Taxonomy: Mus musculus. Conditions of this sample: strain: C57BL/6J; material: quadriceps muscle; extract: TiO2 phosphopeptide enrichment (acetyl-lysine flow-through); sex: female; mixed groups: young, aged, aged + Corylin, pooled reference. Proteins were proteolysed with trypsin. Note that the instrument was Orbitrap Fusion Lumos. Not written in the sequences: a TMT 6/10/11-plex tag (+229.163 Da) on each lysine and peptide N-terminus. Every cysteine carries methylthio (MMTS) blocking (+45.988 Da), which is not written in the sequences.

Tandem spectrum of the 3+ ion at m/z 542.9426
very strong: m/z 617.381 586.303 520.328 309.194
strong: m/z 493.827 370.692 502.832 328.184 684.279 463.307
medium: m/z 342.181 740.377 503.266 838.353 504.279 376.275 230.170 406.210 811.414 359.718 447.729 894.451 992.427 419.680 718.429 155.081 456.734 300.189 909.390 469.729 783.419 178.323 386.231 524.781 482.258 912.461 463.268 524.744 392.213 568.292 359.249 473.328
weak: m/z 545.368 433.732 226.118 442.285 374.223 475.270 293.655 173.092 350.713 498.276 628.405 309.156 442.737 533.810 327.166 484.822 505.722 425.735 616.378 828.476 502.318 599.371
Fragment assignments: 376.28: y1 +K; 463.31: y2 +S; 520.33: y3 +G; 617.38: y4 +P; 309.19: y4^2; 718.43: y5 +T; 359.72: y5^2; 374.22: b2 +GS; 503.27: b3 +E; 684.28: b4 +T[Phospho]; 838.35: b6 +PG; 909.39: b7 +A; 359.25: y1-NH3; 502.32: y3-H2O; 599.37: y4-H2O; 300.19: y4-H2O^2; 350.71: y5-H2O^2; 386.23: y6-H2O^2; 828.48: y7-H2O; 463.27: y8-H2O^2; 586.30: b4-H3PO4; 740.38: b6-H3PO4; 811.41: b7-H3PO4; 912.46: b8-H3PO4; 992.43: b8-H2O; 475.27: a3; 155.08: internal PG; 173.09: internal AT; 226.12: internal PGA; 327.17: internal PGAT; 230.17: tag ion
Possible identities:
  GSET[Phospho]PGATPGSK | 0.99
Matched intensity: 64%; Backbone bonds with an ion: 9 of 11; Source protein: Splicing factor 3B subunit 1 (Sf3b1, Q99NB9); Location: 241-252; Measured neutral mass: 1625.806 Da; Residues whose order the peaks leave open: G1-S2, P5-G6